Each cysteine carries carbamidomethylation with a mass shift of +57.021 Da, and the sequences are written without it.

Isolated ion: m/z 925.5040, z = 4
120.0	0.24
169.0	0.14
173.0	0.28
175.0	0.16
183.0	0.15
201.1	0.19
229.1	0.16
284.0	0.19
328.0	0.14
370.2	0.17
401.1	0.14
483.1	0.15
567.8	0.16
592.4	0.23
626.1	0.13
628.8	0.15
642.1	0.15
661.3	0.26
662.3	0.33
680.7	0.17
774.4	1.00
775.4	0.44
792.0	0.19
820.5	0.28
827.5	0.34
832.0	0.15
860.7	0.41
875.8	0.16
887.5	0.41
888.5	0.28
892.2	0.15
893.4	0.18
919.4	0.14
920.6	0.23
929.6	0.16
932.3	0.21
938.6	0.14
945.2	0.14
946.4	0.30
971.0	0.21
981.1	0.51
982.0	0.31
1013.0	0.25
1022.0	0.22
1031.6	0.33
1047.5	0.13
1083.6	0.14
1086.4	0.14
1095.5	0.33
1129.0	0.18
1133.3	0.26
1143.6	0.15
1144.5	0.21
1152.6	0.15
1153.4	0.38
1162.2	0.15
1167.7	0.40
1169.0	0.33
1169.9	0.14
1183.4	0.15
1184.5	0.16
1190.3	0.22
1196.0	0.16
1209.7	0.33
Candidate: LSTDSCPTHLAVLDEVAAVHPTLQQQILFLLIR
P(correct): 0.99
PTMs: only the fixed ones
Theoretical neutral mass: 3697.9866 Da
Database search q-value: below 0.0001
From protein: Negative elongation factor D (TH1, Q24134)
Observed mass: 3697.987 Da
Order not shown by the fragments: L1-S2, D4-T8, H9-A11, A17-H20, P21-Q24, F29-L30
Annotated peaks: 120.0 is F immonium, 173.0 is a2, 175.0 is y1, 183.0 is b2-H2O, 201.1 is b2, 284.0 is b3-H2O, 401.1 is y3, 592.4 is b11 2+, 661.3 is y5, 774.4 is y6, 775.4 is y6 M+1, 792.0 is y13 2+, 820.5 is b15 2+, 860.7 is y14 2+ or b16-H2O 2+, 887.5 is y7, 888.5 is y7 M+1, 946.4 is y25 3+, 981.1 is y17 2+, 1095.5 is y19 2+, 1133.3 is y30 3+, 1143.6 is y9, 1152.6 is y20 2+, 1183.4 is b11, 1209.7 is y21 2+

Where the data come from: The study's record names Drosophila melanogaster and Homo sapiens. Sample conditions: strain: S2. Digestion was done with trypsin. Recorded on Orbitrap Fusion. Fragment masses are of low resolution, good to about 0.5 m/z.